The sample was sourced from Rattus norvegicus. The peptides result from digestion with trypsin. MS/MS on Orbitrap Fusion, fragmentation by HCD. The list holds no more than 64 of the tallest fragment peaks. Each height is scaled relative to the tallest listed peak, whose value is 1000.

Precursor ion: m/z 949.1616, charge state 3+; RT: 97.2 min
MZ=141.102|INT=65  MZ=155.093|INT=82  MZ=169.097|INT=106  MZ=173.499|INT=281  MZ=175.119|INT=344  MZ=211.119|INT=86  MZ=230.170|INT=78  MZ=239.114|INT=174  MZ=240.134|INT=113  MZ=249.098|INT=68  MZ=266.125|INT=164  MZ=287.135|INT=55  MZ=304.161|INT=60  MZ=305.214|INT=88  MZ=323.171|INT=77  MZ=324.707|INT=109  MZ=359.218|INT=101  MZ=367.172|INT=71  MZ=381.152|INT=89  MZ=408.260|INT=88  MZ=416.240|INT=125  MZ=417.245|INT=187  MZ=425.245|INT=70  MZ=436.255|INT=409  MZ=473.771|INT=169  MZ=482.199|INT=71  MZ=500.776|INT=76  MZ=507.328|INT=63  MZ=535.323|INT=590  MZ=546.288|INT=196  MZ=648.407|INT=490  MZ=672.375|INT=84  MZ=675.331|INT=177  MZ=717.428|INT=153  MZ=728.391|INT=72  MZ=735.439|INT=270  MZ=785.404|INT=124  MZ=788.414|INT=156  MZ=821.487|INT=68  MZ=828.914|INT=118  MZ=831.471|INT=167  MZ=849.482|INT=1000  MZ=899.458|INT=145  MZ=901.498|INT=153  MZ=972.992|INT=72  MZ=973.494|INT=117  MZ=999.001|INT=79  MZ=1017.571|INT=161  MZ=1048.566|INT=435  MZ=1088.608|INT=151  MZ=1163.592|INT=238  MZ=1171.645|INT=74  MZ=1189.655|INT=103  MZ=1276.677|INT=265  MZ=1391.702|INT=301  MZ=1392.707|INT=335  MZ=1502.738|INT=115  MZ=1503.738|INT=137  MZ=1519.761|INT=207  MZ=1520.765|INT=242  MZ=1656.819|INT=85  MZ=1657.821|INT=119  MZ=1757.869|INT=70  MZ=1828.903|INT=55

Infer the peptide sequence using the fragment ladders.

The precursor ion (m/z 949.1616, charge 3+) has a neutral mass of 2844.463 Da.

In the y series, reading runs from the C-terminus and begins at water plus a proton (19.018):
y1 175.119: +156.101 = R
y2 304.161: +129.042 = E
y3 417.245: +113.084 = L/I
y4 546.288: +129.043 = E
y5 675.331: +129.043 = E
y6 788.414: +113.083 = L/I
y7 901.498: +113.084 = L/I
y8 1048.566: +147.068 = F
y9 1163.592: +115.026 = D
y10 1276.677: +113.085 = L/I
y11 1391.702: +115.025 = D
y12 1519.761: +128.059 = Q
y13 1656.819: +137.058 = H
y14 1757.869: +101.050 = T
y15 1828.903: +71.034 = A
Last y ion to whole peptide (MH+): 1016.57 = a stretch of undetermined residues

Beginning at a proton (1.007), read the b ions from the N-terminus:
b1 436.255: +435.248 = M with the terminal +304.21
b2 535.323: +99.068 = V
b3 648.407: +113.084 = L/I
b4 735.439: +87.032 = S
b5 849.482: +114.043 = N
b7 1017.571: +168.089 = a gap consistent with A + P
b8 1088.608: +71.037 = A
b9 1189.655: +101.047 = T

So far the sequence reads (+304.21)-MVLSN[gap 168.089]ATHQDLDFLLEELER, with masses in place of the unread parts. Leu and Ile weigh the same, so both are written L.

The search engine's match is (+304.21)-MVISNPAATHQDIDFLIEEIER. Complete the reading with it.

PA accounts for the 168.089 gap (calc. 168.090).
Peptide mass: 2844.465 Da (calculated).

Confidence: 0.99
Fragment matches:
  175.119 y1
  304.161 y2
  417.245 y3
  546.288 y4
  675.331 y5
  788.414 y6
  901.498 y7
  1048.566 y8
  1163.592 y9
  1276.677 y10
  1391.702 y11
  1519.761 y12
  1656.819 y13
  828.914 y13^2+
  1757.869 y14
  1828.903 y15
  999.001 y17^2+
  436.255 b1
  535.323 b2
  648.407 b3
  735.439 b4
  849.482 b5
  1017.571 b7
  1088.608 b8
  1189.655 b9
  785.404 b12^2+
  899.458 b14^2+
  972.992 b15^2+
  287.135 y2-NH3
  1502.738 y12-NH3
  717.428 b4-H2O
  831.471 b5-H2O
  1171.645 b9-H2O
  408.260 a1
  507.328 a2
  821.487 a5
  141.102 internal-PA-CO
  169.097 internal-PA
  211.119 internal-TH-CO
  239.114 internal-TH
  240.134 internal-PAA
  266.125 internal-HQ
  367.172 internal-THQ
  381.152 internal-HQD
  482.199 internal-THQD
  305.214 cleaved tag
  973.494 b15^2+ M+1
  1392.707 y11 M+1
  1503.738 y12-NH3 M+1
  1520.765 y12 M+1
  1657.821 y13 M+1